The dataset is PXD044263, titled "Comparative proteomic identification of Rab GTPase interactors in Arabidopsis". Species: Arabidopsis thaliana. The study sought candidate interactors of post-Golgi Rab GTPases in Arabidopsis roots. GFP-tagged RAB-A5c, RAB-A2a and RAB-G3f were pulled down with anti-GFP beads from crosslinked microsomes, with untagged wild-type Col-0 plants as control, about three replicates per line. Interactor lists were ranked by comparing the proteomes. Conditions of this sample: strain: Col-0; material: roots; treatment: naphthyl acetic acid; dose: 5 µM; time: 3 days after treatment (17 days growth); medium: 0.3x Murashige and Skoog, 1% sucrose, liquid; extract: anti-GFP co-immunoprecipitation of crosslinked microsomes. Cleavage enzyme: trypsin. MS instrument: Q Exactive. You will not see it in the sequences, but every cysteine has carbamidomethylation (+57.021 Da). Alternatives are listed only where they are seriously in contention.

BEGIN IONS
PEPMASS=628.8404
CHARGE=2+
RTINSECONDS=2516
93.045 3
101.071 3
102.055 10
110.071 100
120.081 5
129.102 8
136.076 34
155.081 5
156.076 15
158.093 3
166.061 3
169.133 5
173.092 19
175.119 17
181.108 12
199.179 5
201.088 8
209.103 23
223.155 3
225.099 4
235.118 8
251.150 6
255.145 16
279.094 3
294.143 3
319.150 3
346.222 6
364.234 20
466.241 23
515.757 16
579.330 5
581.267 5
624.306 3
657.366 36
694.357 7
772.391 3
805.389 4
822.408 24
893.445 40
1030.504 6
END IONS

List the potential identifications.
LLHAQLDAYGR, probability 0.99

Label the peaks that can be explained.
- y1 +R, 175.119
- y4 +AYG, 466.241
- y5 +D, 581.267
- y6 +L, 694.357
- y7 +Q, 822.408
- y8 +A, 893.445
- y9 +H, 1030.504
- y9^2, 515.757
- b3 +LLH, 364.234
- y1-NH3, 158.093
- y7-NH3, 805.389
- b3-H2O, 346.222
- a2, 199.179
- int. HA-CO, 181.108
- int. HA, 209.103
- int. LH-CO, 223.155
- int. LH, 251.150
- Imm-Q, 101.071
- Imm-H, 110.071
- Imm-Y, 136.076

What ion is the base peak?
Ion Imm-H is the peak at m/z 110.071: the immonium ion of histidine.

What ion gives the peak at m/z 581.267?
At m/z 581.267 the ion is y5, which denotes the last 5 residues (DAYGR), charge 1+.

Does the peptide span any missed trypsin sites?
None were missed.

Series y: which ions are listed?
y1, y4, y5, y6, y7, y8 and y9.